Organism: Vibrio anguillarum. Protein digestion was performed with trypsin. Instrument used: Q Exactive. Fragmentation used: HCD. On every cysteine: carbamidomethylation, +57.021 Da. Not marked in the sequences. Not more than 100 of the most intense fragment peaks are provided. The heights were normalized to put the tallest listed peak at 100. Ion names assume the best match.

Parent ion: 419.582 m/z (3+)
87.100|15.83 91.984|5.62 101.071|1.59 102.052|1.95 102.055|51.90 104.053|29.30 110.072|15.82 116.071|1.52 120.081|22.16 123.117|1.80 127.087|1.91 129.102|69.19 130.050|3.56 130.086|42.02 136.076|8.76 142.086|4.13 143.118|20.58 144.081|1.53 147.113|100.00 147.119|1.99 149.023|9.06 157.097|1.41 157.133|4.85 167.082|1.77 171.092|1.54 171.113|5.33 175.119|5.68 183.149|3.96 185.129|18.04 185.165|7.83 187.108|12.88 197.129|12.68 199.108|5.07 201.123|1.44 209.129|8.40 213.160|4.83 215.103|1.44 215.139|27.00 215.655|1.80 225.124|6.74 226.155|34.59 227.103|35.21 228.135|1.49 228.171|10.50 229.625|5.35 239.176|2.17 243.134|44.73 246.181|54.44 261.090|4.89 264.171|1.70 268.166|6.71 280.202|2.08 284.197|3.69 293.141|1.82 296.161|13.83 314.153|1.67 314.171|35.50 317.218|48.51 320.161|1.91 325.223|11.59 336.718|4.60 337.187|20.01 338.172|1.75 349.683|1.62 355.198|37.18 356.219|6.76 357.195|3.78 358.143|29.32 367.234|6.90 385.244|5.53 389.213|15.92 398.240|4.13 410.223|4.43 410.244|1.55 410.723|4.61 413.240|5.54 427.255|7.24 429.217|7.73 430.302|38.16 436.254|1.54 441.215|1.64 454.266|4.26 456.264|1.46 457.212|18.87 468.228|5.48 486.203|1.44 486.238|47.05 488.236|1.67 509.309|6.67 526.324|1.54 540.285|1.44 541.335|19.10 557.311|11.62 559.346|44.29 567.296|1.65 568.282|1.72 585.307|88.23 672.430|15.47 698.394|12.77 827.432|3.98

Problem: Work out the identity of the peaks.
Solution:
  102.055 imm E
  104.053 imm M
  129.102 y1-H2O
  130.086 y1-NH3
  143.118 internal-AV-CO
  147.113 y1
  157.133 internal-LA-CO
  171.113 internal-AV
  185.129 internal-LA
  185.165 internal-VI-CO
  199.108 internal-PE-CO
  209.129 b2-NH3
  213.160 internal-VI
  215.139 internal-IE-CO
  215.655 y4^2
  225.124 internal-IE-H2O
  226.155 b2
  227.103 internal-PE
  228.171 y2-H2O
  243.134 internal-IE
  246.181 y2
  261.090 internal-EM
  284.197 internal-LAV
  296.161 internal-ELA-H2O
  314.171 internal-ELA
  317.218 y3
  336.718 y6^2
  337.187 b3-H2O
  338.172 b3-NH3
  355.198 b3
  356.219 internal-IEL
  358.143 internal-PEM
  413.240 internal-ELAV
  427.255 internal-IELA
  430.302 y4
  457.212 internal-PEMV
  468.228 b4-H2O
  486.238 b4
  541.335 y5-H2O
  557.311 a5
  559.346 y5
  567.296 b5-H2O
  568.282 b5-NH3
  585.307 b5
  672.430 y6
  698.394 b6
  827.432 b7

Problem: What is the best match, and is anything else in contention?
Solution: {"KPEMVIELAVK": "99%"}

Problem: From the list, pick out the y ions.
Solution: y1, y2, y3, y4, y5 and y6.

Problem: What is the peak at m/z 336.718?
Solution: The ion observed at m/z 336.718 is y6^2. It represents the last 6 residues (IELAVK), charge 2+.

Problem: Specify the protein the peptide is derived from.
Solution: Large ribosomal subunit protein uL13 (rplM, A0ABD4QTQ6), residues 96 to 106.